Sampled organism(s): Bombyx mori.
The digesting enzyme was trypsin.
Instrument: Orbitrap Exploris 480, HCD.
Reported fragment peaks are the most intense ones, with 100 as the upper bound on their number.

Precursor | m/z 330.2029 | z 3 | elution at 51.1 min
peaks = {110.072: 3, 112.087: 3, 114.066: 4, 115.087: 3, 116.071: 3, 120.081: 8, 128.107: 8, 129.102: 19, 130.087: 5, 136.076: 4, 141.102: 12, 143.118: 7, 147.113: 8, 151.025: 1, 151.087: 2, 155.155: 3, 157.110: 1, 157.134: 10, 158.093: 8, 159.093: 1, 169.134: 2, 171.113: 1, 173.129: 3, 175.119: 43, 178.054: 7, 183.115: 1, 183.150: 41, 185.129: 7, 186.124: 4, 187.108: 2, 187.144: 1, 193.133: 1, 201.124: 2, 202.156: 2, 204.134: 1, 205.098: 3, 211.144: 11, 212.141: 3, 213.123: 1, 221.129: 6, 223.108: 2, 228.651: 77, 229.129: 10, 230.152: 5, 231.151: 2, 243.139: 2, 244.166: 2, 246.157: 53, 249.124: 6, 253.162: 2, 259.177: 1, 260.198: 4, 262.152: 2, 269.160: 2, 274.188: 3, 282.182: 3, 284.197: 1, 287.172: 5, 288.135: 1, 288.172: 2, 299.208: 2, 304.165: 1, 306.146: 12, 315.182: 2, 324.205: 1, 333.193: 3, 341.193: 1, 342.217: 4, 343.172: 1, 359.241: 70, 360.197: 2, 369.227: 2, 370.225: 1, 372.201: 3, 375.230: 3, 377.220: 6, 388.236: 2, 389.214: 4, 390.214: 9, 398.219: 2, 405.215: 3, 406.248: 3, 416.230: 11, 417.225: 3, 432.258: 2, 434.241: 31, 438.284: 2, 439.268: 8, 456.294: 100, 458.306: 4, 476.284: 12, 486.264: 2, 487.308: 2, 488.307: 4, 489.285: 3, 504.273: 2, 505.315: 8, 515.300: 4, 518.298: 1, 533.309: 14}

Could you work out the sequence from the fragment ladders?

The precursor sits at m/z 330.2029 with charge 3+, so the neutral mass is 987.587 Da.

Here is the y series, read from the C-terminus and starting from water plus a proton (19.018):
y1 175.119: +156.101 = R
y2 246.157: +71.038 = A
y3 359.241: +113.084 = L/I
y4 456.294: +97.053 = P
MH+ exceeds the last y ion by 532.30, corresponding to a gap that this step does not resolve

Reading the b ions from the N-terminus, with a proton (1.007) as the start:
b2 230.152: +229.145 = perhaps K + T (order unknown)
b3 377.220: +147.068 = F
b4 434.241: +57.021 = G
b5 533.309: +99.068 = V

So far the sequence reads [229.145]FGVPLAR, with masses in place of the unread parts. L stands for leucine or isoleucine, which have the same mass.

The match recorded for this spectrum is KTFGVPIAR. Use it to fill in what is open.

KT accounts for the 229.145 gap (calc. 229.143).
The whole peptide comes to 987.587 Da, against 987.587 measured.

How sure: 99%
Fragment assignments:
* 456.294 = y4
* 228.651 = y4 2+
* 359.241 = y3
* 246.157 = y2
* 175.119 = y1
* 183.150 = internal PI-CO
* 434.241 = b4
* 533.309 = b5
* 306.146 = internal TFG
* 416.230 = b4-H2O
* 211.144 = internal PI
* 229.129 = y2-NH3
* 157.134 = internal IA-CO
* 158.093 = y1-NH3
* 439.268 = y4-NH3
* 505.315 = a5
* 120.081 = imm. F
* 185.129 = internal IA
* 249.124 = internal TF
* 377.220 = b3
* 221.129 = internal TF-CO
* 230.152 = b2
* 342.217 = y3-NH3
* 515.300 = b5-H2O
* 406.248 = a4
* 212.141 = b2-H2O
* 112.087 = imm. R-NH3
* 282.182 = internal PIA
* 405.215 = internal TFGV
* 205.098 = internal FG
* 438.284 = y4-H2O
* 360.197 = b3-NH3
* 202.156 = a2
* 304.165 = internal FGV
* 213.123 = b2-NH3
* 157.110 = y1-H2O
* 288.135 = internal TFG-H2O